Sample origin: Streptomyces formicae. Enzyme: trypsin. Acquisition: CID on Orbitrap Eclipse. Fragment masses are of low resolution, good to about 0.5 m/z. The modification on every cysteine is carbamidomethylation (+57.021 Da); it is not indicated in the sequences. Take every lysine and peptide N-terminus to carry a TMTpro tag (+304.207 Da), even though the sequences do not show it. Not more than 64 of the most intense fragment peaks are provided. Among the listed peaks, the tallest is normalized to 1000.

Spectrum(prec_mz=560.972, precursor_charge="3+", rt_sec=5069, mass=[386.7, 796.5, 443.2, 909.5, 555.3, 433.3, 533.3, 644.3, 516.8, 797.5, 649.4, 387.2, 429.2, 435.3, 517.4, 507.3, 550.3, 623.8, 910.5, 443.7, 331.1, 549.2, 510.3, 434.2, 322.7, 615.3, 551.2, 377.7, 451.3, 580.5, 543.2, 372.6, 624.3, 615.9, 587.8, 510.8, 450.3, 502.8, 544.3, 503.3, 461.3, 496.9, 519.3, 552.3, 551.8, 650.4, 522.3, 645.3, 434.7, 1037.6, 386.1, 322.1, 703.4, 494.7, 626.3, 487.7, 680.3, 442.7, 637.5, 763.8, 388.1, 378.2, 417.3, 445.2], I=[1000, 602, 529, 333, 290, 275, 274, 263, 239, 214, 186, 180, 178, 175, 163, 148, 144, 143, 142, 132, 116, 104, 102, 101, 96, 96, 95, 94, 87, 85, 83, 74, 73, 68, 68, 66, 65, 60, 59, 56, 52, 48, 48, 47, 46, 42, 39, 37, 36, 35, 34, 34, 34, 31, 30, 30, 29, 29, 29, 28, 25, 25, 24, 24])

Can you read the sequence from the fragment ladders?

The 3+ precursor ion, m/z 560.972, has neutral mass 1679.894 Da.

For the y series, read from the C-terminus and start from water plus a proton (19.018):
y2 322.1: +303.1 = possibly F + R, or M(+15.99) + R (order not shown)
y3 435.3: +113.2 = L/I
y4 550.3: +115.0 = D
y5 649.4: +99.1 = V
y6 796.5: +147.1 = F
y7 909.5: +113.0 = L/I
y8 1037.6: +128.1 = Q
Spacing between the final y ion and MH+: 643.3 = a gap of unknown composition

For the b series, read from the N-terminus and start from a proton (1.007):
b2 507.3: +506.3 = possibly A + M, or D + S, or T + T, after taking off the terminal +304.21 (order not shown)
b3 644.3: +137.0 = H

From these steps alone: {506.3}HQLFVDL{303.1}. Mass does not tell L from I, so L stands for either.

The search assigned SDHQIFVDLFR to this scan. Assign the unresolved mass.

506.3 = [+304.2071]-SD (calculated 506.266)
303.1 = FR (calculated 303.170)
Total: 1679.896 Da calculated, 1679.894 Da from the precursor.

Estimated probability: 0.99
Assigned peaks:
m/z 322.1: y2
m/z 322.7: b3++
m/z 386.7: b4++
m/z 417.3: y3-H2O
m/z 435.3: y3
m/z 443.2: b5++
m/z 507.3: b2
m/z 510.3: y8-H2O++
m/z 516.8: b6++
m/z 519.3: y8++
m/z 533.3: y4-NH3
m/z 550.3: y4
m/z 555.3: precursor-H2O+++
m/z 587.8: y9++
m/z 615.3: b8-NH3++ or b8-H2O++
m/z 623.8: b8++
m/z 644.3: b3
m/z 649.4: y5
m/z 650.4: y5 13C
m/z 680.3: b9++
m/z 796.5: y6
m/z 797.5: y6 13C
m/z 909.5: y7
m/z 910.5: y7 13C
m/z 1037.6: y8